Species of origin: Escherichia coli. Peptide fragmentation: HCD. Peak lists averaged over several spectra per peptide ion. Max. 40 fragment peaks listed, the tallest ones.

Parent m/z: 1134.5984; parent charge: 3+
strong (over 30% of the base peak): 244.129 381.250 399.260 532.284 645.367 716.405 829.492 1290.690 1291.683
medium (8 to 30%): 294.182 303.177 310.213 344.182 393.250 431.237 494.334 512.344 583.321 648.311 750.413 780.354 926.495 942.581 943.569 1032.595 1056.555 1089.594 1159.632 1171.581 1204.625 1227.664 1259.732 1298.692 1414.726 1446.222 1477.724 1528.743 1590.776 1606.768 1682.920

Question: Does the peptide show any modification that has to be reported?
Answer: The answer is yes: oxidation on M23.

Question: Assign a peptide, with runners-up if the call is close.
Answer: ALITLPENAHVMPPVVIEDASDM[Oxidation]LLAITQAGR (prob. 0.99)

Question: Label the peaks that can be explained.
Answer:
mz,ion
303.177,y3
431.237,y4
532.284,y5
645.367,y6
716.405,y7
829.492,y8
942.581,y9
1089.594,y10
1204.625,y11
1291.683,y12
1477.724,y14
1606.768,y15
1056.555,y20++
1171.581,y22++
399.260,b4
512.344,b5
1159.632,b11
1290.690,b12
1682.920,b16
1227.664,y12-CH4SO
1298.692,y13-CH4SO
381.250,b4-H2O
494.334,b5-H2O
294.182,internal PPV
393.250,internal PPVV
648.311,internal PENAHV
943.569,y9 13C

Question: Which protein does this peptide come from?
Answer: DNA topoisomerase 4 subunit A (parC, P0AFI2), residues 620 to 651.